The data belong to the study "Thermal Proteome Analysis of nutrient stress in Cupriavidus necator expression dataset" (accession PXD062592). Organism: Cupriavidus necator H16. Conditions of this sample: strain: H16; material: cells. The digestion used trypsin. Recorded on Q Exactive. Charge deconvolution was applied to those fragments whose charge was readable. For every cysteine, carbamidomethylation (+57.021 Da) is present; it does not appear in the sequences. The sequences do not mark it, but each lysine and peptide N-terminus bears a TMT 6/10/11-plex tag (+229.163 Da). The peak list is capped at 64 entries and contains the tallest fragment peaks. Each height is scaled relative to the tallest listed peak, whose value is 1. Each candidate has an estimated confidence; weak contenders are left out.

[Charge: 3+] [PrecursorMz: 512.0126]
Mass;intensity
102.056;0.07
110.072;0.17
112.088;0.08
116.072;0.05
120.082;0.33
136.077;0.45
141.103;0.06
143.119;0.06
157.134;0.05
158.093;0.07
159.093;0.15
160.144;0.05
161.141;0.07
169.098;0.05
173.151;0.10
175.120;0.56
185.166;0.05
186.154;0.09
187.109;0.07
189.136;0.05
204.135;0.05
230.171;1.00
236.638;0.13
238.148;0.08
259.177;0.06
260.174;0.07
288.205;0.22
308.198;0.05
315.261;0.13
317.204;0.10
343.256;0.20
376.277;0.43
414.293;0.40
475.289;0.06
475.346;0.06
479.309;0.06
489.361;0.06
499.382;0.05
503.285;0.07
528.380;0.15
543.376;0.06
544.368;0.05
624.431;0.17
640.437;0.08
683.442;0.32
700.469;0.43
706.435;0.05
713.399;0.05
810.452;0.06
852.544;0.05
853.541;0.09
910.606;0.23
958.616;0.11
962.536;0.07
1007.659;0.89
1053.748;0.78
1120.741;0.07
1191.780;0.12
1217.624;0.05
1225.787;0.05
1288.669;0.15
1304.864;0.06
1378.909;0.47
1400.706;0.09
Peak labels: y1 = 175.120, y4 = 700.469, y6 = 910.606, y7 = 1007.659, y8 = 1120.741, y9 = 1191.780, b1 = 343.256, b2 = 414.293, b4 = 624.431, y1-NH3 = 158.093, y4-NH3 = 683.442, a1 = 315.261, a3 = 499.382, internal LPP = 308.198, imm(R-NH3) = 112.088, tag ion = 230.171
First choice: IALPPIPAKR [confident, 99%]
Mods: only the fixed ones
Calculated monoisotopic mass: 1533.0172 Da
Error: -0.8 ppm
Intensity explained: 45%
Bonds covered: 6 of 9
From protein: MerR family transcriptional regulator (H16_A1346, Q0KBY6)
Measured neutral mass: 1533.016 Da
Order not shown by the fragments: P5-I6, P7-K9